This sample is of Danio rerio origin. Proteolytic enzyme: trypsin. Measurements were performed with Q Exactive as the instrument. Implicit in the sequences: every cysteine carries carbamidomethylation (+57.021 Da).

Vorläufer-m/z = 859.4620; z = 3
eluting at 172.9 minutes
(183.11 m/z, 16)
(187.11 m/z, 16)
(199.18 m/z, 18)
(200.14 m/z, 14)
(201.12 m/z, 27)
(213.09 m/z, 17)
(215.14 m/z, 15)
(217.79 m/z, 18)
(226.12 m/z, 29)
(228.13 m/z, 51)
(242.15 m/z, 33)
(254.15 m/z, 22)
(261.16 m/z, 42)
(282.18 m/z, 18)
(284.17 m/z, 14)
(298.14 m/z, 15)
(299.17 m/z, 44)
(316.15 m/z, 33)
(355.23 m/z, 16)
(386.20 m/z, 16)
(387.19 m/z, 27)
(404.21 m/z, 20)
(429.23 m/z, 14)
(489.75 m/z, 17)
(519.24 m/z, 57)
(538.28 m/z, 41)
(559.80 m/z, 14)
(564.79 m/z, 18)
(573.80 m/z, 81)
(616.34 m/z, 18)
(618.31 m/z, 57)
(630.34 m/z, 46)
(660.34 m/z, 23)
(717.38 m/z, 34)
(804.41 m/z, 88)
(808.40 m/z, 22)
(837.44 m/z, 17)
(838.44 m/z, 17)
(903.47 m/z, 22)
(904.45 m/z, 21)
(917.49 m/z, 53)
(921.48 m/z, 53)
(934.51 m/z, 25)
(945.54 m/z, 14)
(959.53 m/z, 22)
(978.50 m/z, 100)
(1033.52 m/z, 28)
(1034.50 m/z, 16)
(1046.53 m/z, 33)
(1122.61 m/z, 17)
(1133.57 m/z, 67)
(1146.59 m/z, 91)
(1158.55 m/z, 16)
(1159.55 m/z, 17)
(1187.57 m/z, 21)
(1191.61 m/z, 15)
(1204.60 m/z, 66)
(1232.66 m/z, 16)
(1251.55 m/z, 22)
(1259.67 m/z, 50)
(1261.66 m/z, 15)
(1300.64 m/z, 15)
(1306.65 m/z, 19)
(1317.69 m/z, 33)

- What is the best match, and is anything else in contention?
  AVGHINDTLGPAIIASEISVVDQEK
Posterior probability: 90%

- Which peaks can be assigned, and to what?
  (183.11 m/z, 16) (internal IS-H2O)
(187.11 m/z, 16) (internal SV)
(199.18 m/z, 18) (n/a)
(200.14 m/z, 14) (a_3)
(201.12 m/z, 27) (internal IS)
(213.09 m/z, 17) (n/a)
(215.14 m/z, 15) (internal TL)
(217.79 m/z, 18) (n/a)
(226.12 m/z, 29) (internal GPA)
(228.13 m/z, 51) (b_3)
(242.15 m/z, 33) (n/a)
(254.15 m/z, 22) (n/a)
(261.16 m/z, 42) (n/a)
(282.18 m/z, 18) (internal PAI)
(284.17 m/z, 14) (n/a)
(298.14 m/z, 15) (n/a)
(299.17 m/z, 44) (n/a)
(316.15 m/z, 33) (n/a)
(355.23 m/z, 16) (n/a)
(386.20 m/z, 16) (y_3-H2O)
(387.19 m/z, 27) (y_3-NH3)
(404.21 m/z, 20) (y_3)
(429.23 m/z, 14) (internal EISV)
(489.75 m/z, 17) (b_10++)
(519.24 m/z, 57) (y_4)
(538.28 m/z, 41) (b_11++)
(559.80 m/z, 14) (n/a)
(564.79 m/z, 18) (b_12-H2O++)
(573.80 m/z, 81) (b_12++)
(616.34 m/z, 18) (n/a)
(618.31 m/z, 57) (y_5)
(630.34 m/z, 46) (b_13++)
(660.34 m/z, 23) (n/a)
(717.38 m/z, 34) (y_6)
(804.41 m/z, 88) (y_7)
(808.40 m/z, 22) (b_8)
(837.44 m/z, 17) (n/a)
(838.44 m/z, 17) (n/a)
(903.47 m/z, 22) (b_9-H2O)
(904.45 m/z, 21) (b_9-NH3)
(917.49 m/z, 53) (y_8)
(921.48 m/z, 53) (b_9)
(934.51 m/z, 25) (n/a)
(945.54 m/z, 14) (n/a)
(959.53 m/z, 22) (n/a)
(978.50 m/z, 100) (b_10)
(1033.52 m/z, 28) (n/a)
(1034.50 m/z, 16) (n/a)
(1046.53 m/z, 33) (y_9)
(1122.61 m/z, 17) (n/a)
(1133.57 m/z, 67) (y_10)
(1146.59 m/z, 91) (b_12)
(1158.55 m/z, 16) (n/a)
(1159.55 m/z, 17) (n/a)
(1187.57 m/z, 21) (y_11-NH3)
(1191.61 m/z, 15) (n/a)
(1204.60 m/z, 66) (y_11)
(1232.66 m/z, 16) (n/a)
(1251.55 m/z, 22) (n/a)
(1259.67 m/z, 50) (b_13)
(1261.66 m/z, 15) (n/a)
(1300.64 m/z, 15) (n/a)
(1306.65 m/z, 19) (n/a)
(1317.69 m/z, 33) (y_12)
Further peaks fit a co-eluting peptide: LNALDEQWQFLVNK (2+), giving y_2 261.16, b_3 299.17, y_7 934.51, y_9 1191.61, y_10 1306.65